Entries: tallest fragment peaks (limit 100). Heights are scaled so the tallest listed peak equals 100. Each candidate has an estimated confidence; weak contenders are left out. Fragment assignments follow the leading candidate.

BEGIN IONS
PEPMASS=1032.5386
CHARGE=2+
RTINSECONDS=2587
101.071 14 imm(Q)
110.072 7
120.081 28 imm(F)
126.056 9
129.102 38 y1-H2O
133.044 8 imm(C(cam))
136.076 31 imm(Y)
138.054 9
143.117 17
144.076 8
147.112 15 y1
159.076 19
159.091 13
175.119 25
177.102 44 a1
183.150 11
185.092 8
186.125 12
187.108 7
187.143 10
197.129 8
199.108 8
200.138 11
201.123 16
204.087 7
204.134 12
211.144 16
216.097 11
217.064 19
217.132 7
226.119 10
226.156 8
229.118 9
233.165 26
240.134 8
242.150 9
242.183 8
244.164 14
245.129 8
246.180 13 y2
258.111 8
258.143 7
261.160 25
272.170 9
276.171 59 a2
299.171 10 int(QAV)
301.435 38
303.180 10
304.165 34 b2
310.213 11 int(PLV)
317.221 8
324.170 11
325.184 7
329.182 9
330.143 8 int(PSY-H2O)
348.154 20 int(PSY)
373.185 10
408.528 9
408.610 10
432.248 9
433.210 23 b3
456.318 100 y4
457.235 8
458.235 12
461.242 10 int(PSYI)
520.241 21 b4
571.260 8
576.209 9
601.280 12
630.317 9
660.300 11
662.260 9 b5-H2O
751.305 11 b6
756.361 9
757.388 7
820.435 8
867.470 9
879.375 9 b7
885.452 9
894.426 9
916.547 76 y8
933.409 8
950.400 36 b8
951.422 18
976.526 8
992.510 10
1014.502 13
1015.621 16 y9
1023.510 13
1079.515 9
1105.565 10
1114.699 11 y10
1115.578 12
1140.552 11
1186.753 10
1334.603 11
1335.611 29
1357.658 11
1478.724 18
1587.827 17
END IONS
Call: (cam)-FVESC(cam)AQAVVPSYIPLVK [0.75]
Measured neutral mass: 2063.063 Da

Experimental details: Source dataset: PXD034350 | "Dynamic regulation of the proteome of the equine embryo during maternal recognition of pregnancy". Sample species: Equus caballus. Recorded for this sample: material: embryo (conceptus). Protein digestion was performed with trypsin. Mass spectrometer: Q Exactive HF. Fragmentation method: HCD.